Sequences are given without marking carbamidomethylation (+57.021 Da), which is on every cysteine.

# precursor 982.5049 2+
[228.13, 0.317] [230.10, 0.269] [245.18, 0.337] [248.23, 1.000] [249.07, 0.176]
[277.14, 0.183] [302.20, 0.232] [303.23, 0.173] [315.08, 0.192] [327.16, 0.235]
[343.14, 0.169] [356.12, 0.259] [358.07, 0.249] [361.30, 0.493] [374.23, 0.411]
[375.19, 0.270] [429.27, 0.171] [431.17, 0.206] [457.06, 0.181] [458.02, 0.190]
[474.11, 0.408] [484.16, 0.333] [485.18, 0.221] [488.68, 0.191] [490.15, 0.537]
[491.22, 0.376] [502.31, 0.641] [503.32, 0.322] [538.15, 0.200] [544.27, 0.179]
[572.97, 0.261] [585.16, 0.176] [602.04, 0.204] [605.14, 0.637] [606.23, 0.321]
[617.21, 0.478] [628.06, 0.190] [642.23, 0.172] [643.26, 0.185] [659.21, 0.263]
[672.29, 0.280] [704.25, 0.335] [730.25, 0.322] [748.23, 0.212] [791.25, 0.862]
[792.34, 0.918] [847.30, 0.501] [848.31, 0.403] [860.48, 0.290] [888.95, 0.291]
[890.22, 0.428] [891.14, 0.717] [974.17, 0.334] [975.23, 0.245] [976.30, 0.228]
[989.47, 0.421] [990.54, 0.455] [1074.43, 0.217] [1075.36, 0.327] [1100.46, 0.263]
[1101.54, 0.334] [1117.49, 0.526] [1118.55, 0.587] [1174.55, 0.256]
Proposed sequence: STGKQDMVQVVSVDELTK
Confidence: 0.99
Theoretical neutral mass: 1962.9932 Da
Matched intensity: 44%
Backbone bonds with an ion: 13 of 17
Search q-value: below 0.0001
Species: Bacillus subtilis
Measured neutral mass: 1962.995 Da
Residues the ladder does not order: S1-K4, T17-K18
Fragment ions: 248.23 [y2] | 791.25 [y7] | 502.31 [b5] | 605.14 [y5] | 490.15 [y4] | 1117.49 [y10] | 847.30 [b8] | 361.30 [y3] | 617.21 [b6] | 890.22 [y8] | 989.47 [y9] | 374.23 [b4] | 704.25 [y6] | 484.16 [b5-H2O] | 730.25 [b7-H2O] | 606.23 [y5+i] | 230.10 [y2-H2O] | 1100.46 [y10-NH3] | 356.12 [b4-H2O] | 1074.43 [b10] | 748.23 [b7] | 343.14 [y3-H2O]

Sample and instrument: Species: Bacillus subtilis subsp. subtilis NCIB 3610 = ATCC 6051 = DSM 10. Sample details: strain: NCIB 3610; material: pellicle biofilm cells; time: 32 h. Enzymatic digestion was performed using trypsin. Fragmentation mode: HCD. Fragments were measured at unit resolution, so match them within 0.5 m/z.